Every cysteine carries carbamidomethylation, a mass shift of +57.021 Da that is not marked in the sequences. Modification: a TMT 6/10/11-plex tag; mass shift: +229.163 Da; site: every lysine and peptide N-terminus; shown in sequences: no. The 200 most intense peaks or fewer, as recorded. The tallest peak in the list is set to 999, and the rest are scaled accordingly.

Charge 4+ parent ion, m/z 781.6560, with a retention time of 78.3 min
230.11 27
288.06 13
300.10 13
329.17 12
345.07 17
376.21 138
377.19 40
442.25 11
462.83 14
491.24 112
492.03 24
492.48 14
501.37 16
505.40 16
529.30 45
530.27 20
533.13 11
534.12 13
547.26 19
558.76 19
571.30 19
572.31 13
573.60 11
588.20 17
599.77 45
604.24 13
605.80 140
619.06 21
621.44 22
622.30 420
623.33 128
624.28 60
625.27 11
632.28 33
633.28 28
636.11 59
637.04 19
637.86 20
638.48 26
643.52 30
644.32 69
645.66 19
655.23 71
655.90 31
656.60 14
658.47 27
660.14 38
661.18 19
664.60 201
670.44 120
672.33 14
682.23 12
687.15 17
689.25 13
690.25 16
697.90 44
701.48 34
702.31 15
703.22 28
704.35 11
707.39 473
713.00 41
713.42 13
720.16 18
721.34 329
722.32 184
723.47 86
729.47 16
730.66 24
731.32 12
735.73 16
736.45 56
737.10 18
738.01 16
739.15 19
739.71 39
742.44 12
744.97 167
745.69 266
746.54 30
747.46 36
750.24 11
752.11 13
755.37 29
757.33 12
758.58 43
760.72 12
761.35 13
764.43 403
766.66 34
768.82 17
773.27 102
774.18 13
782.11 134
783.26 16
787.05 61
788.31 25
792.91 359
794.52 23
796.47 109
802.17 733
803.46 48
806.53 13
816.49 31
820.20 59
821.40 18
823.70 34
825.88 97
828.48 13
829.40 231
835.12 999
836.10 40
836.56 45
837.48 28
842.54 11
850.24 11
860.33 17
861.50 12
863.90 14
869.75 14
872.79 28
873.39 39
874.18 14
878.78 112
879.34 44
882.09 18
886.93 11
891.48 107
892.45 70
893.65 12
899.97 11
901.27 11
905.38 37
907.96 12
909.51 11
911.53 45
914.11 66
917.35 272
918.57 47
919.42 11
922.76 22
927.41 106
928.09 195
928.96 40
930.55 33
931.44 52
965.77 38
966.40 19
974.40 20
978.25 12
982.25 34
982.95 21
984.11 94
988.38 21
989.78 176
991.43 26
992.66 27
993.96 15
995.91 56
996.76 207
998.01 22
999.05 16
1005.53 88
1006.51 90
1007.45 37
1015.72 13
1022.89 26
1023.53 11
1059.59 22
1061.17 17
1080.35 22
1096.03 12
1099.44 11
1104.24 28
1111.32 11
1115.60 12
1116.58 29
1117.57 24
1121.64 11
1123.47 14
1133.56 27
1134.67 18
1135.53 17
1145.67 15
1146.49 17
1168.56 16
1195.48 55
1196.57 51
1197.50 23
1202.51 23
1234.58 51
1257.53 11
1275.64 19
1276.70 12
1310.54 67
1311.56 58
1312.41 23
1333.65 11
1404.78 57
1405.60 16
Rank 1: DALMQEYDDKWHQNGLVMDK
Confidence: near certain, 99%
PTMs: only the fixed ones
Chemical formula: C129[13C]12H218N31[15N]3O41S2
Error: +5.6 ppm
Cleavages seen: 13 of 19
Measured neutral mass: 3122.595 Da
Stretches of unproven order: D1-L3, M4-Q5, Y7-D8, K10-H12
Peak annotations: {"376.21": "y1+", "377.19": "y1+ isotope", "491.24": "y2+", "529.30": "b3+", "530.27": "b3+ isotope", "622.30": "y3+", "623.33": "y3+ isotope", "664.60": "b12+++", "707.39": "b13+++", "721.34": "y4+", "722.32": "y4+ isotope", "744.97": "b14+++", "764.43": "b15+++", "788.31": "b5+", "802.17": "b16+++", "825.88": "b10-NH3++ or b10-H2O++", "878.78": "b18+++", "891.48": "y6+", "892.45": "y6+ isotope", "917.35": "b6+", "927.41": "b11++ or y19+++", "995.91": "b12++", "1005.53": "y7+", "1116.58": "y8-NH3+", "1117.57": "y8-NH3+ isotope", "1133.56": "y8+", "1134.67": "y8+ isotope", "1195.48": "b8+", "1196.57": "b8+ isotope", "1310.54": "b9+", "1311.56": "b9+ isotope"}

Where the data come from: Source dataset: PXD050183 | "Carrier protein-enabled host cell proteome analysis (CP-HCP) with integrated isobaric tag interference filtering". Organism(s): Escherichia coli. DH5-alpha E. coli grown in LB, lysed, trypsin-digested, TMT-labelled and multiplexed with varying carrier proteome and BSA; analysed on Orbitrap Fusion by data-dependent MS2 or SPS-MS3 with real-time search. Experimental condition: strain: DH5-alpha; material: cell lysate digest; medium: LB broth. Cleaved with trypsin. Which instrument and fragmentation? Orbitrap Fusion and CID. Fragment m/z values are accurate only to about 0.5.